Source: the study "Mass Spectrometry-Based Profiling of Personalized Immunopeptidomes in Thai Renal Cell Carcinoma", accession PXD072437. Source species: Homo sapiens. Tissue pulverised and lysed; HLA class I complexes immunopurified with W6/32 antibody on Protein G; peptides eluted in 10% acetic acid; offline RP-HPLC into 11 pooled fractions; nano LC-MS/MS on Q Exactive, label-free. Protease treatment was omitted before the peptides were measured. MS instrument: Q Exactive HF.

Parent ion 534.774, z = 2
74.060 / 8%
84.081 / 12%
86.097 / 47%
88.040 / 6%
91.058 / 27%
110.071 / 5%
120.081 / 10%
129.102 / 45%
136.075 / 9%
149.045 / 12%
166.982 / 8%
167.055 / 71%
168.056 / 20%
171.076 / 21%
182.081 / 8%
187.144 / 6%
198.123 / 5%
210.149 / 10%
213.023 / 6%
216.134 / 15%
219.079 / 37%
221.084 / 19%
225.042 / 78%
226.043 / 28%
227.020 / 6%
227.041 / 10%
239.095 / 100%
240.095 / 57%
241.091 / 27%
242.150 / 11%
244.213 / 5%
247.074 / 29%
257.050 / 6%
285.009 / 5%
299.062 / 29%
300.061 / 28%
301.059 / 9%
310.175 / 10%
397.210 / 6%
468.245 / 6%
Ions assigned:
| m/z | ion |
|---|---|
| 182.081 | y1 +Y |
| 310.175 | y2 +K |
| 397.210 | y3 +S |
| 468.245 | y4 +A |
| 247.074 | b2 +DM |
| 88.040 | a1 |
| 219.079 | a2 |
| 84.081 | imm(K-NH3) |
| 86.097 | imm(L/I) |
| 136.075 | imm(Y) |
Possible peptides:
- DMLQLASKY | 0.98
PTMs: none; Elemental formula: C47H77N11O15S; Theoretical neutral mass: 1067.5321 Da; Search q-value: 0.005